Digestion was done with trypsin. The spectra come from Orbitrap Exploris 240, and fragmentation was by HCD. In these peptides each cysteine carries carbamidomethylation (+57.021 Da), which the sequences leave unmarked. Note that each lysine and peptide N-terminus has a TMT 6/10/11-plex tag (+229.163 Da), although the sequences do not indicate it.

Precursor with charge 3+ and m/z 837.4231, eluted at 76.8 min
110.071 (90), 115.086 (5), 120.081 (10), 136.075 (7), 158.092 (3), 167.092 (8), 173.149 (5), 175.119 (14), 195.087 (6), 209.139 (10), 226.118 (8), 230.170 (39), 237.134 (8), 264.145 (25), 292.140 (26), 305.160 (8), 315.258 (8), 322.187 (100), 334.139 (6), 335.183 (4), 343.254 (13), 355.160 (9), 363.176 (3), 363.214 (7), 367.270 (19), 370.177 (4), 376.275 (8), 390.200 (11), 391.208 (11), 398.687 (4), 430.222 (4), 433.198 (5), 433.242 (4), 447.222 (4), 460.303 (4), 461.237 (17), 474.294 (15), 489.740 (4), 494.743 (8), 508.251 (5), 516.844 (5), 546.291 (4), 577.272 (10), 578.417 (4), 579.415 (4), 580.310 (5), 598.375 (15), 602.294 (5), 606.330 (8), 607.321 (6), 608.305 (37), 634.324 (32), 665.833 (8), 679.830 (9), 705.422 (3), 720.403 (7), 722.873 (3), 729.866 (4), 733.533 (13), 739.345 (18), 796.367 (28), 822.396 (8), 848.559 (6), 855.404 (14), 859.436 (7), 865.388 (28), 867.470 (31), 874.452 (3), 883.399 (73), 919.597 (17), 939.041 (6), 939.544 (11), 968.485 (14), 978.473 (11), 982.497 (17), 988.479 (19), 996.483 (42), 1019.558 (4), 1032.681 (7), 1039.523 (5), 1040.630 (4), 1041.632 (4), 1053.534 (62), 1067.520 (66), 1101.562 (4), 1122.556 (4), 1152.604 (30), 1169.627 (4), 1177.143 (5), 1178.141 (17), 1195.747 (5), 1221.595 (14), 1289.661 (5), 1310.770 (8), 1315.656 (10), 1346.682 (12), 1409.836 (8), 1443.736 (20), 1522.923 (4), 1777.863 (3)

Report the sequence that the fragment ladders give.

From precursor m/z 837.4231 and charge 3+, the neutral mass comes to 2509.247 Da.

y ladder, starting at 19.018 for water plus a proton, read from the C-terminus:
y1 175.119: +156.101 = R
y2 322.187: +147.068 = F
y ion 508.251: +186.064 = a gap that fits W, or A + D, or E + G (order open)
y ion 607.321: +99.070 = V
y ion 720.403: +113.082 = L/I
y ion 867.470: +147.067 = F
y ion 982.497: +115.027 = D
y ion 1053.534: +71.037 = A
y ion 1152.604: +99.070 = V
y ion 1289.661: +137.057 = H
y ion 1346.682: +57.021 = G
y ion 1443.736: +97.054 = P
What is left from the last y ion to MH+: 1066.52 = a gap, left open

b ladder as read from the N-terminus, with a proton (1.007) as the base:
b1 390.200: +389.193 = C(+57.02) with the terminal +229.16
b2 461.237: +71.037 = A
b3 608.305: +147.068 = F
b4 739.345: +131.040 = M
b5 796.367: +57.022 = G
b6 883.399: +87.032 = S
b7 996.483: +113.084 = L/I
b8 1067.520: +71.037 = A
b10 1221.595: +154.075 = a gap that fits G + P (order open)

Together the steps give CAFMGSLAPGHVADFLV{186.064}FR, with each open stretch written as its mass. Each L may be isoleucine.

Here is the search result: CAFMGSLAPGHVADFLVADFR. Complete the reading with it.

186.064: AD, 186.064 by calculation
Total: 2509.245 Da calculated, 2509.247 Da from the precursor.

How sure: confident, 99%
What each peak is:
Imm-H	110.07
Imm-F	120.08
y1-NH3	158.09
int GH-CO	167.09
y1	175.12
int GH	195.09
int HV-CO	209.14
int APG	226.12
intact tag	230.17
int HV	237.13
int PGH	292.14
y2-NH3	305.16
y2	322.19
int ADF	334.14
int APGH	363.18
b1	390.20
int PGHV	391.21
a2	433.24
int ADFL	447.22
b2	461.24
y4	508.25
int PGHVAD	577.27
a3	580.31
y5	607.32
b3	608.31
b11++	679.83
y6	720.40
b4	739.35
b5	796.37
b14++	822.40
a6	855.40
b6-H2O	865.39
y7	867.47
b6	883.40
a7	968.49
b7-H2O	978.47
y8	982.50
b7	996.48
a8	1039.52
y9	1053.53
b8	1067.52
y10	1152.60
b10	1221.60
y11	1289.66
y12	1346.68
y13	1443.74
Likely also present: LMCPQEIVDYIADKK (3+), giving y1 376.28, b2 474.29, b3 634.32, y2 733.53, y3 848.56, b5 859.44, y4 919.60, b6 988.48, y5 1032.68, b7 1101.56, y6 1195.75, y7 1310.77, b9 1315.66, y8 1409.84, y9 1522.92, b13 1777.86